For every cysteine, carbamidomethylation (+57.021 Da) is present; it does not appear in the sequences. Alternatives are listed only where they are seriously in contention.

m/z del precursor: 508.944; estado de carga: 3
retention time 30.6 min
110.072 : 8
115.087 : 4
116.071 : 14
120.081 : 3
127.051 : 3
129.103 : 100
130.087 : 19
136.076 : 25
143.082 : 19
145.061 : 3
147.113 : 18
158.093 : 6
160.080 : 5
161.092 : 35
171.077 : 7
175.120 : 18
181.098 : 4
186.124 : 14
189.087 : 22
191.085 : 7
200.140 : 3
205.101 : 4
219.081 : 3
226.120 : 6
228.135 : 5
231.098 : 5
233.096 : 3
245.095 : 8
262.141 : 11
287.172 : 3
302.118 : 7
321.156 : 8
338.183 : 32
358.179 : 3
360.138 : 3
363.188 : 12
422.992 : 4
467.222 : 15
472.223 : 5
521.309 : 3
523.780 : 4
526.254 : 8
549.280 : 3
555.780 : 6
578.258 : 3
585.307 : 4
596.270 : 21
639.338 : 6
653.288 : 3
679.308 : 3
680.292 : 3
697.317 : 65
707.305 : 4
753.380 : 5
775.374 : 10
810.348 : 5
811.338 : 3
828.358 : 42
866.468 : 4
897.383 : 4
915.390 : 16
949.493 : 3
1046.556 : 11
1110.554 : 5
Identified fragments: 147.113 [y1+], 262.141 [y2+], 363.188 [y3+], 526.254 [y4+], 639.338 [y5+], 753.380 [y6+], 866.468 [y7+], 1110.554 [y9+], 555.780 [y9++], 287.172 [b3+], 129.103 [y1-H2O+], 130.087 [y1-NH3+], 1046.556 [y9-CH4SO+], 523.780 [y9-CH4SO++], 136.076 [Imm-Y]
Matches:
- KTGKPM(+15.99)INLYTDK (confidence 99%)
Modified residues: oxidation on M6; Chemical formula: C67H113N17O21S; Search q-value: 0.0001; Observed mass: 1523.810 Da; Stretches of unproven order: K1-G3, P5-M6

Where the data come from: Biological source: Homo sapiens. Sample details: treatment: bait: dsDNA with 8-oxo-riboG. Digested with trypsin. Fragmentation was carried out by HCD, with Q Exactive as the instrument.